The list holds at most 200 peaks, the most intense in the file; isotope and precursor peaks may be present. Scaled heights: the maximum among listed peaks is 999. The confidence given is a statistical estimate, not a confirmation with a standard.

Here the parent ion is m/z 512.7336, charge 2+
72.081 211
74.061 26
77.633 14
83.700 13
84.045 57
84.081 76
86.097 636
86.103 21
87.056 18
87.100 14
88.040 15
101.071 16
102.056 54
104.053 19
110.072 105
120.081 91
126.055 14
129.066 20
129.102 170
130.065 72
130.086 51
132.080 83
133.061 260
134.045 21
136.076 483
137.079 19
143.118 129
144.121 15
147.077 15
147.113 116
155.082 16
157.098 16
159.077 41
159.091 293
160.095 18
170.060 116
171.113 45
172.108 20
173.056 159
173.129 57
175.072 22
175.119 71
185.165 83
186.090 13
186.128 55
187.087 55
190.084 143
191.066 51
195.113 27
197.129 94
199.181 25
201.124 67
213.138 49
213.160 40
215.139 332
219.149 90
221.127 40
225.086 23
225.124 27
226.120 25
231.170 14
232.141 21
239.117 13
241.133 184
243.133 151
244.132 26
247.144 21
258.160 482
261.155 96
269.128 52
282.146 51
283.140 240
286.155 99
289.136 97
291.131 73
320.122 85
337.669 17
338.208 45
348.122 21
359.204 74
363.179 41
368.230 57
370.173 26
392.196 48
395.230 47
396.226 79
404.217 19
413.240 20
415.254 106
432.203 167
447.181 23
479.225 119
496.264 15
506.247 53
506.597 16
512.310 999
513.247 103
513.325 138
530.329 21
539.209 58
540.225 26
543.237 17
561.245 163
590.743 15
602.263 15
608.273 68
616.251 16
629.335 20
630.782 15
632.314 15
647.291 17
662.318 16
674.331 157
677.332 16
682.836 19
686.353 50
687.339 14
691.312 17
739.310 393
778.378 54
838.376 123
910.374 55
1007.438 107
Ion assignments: 147.113 y1 +K, 261.155 y2 +N, 392.196 y3 +M, 479.225 y4 +S, 608.273 y5 +E, 739.310 y6 +M, 838.376 y7 +V, 286.155 b2 +WV, 129.102 y1-18, 130.086 y1-17, 244.132 y2-17, 258.160 a2, 348.122 int(MES), 72.081 V immonium, 84.045 E-18 immonium, 84.081 K-17 immonium, 87.056 N immonium, 102.056 E immonium, 104.053 M immonium, 159.091 W immonium, 160.095 W immonium+i
Assignment: WVMESMNK
Conf.: secure
Modifications: none
Elemental formula: C44H69N11O13S2
Mass error: +0.9 ppm
Explained intensity: 25%
Backbone bonds with an ion: 7 of 7
Observed mass: 1023.453 Da
Cleavage: one end was not made by the enzyme
Stretches of unproven order: none

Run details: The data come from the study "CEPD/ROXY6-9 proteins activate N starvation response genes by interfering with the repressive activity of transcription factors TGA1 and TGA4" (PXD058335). The sample derives from Arabidopsis thaliana. Experimental condition: strain: Col-0; material: root; treatment: biotin 150 µM, 1 h; extract: streptavidin pull-down of biotinylated proteins. The proteins were cleaved with trypsin. Data were collected on Q Exactive HF. Fragments with a clear isotope pattern were recalculated as singly charged ions.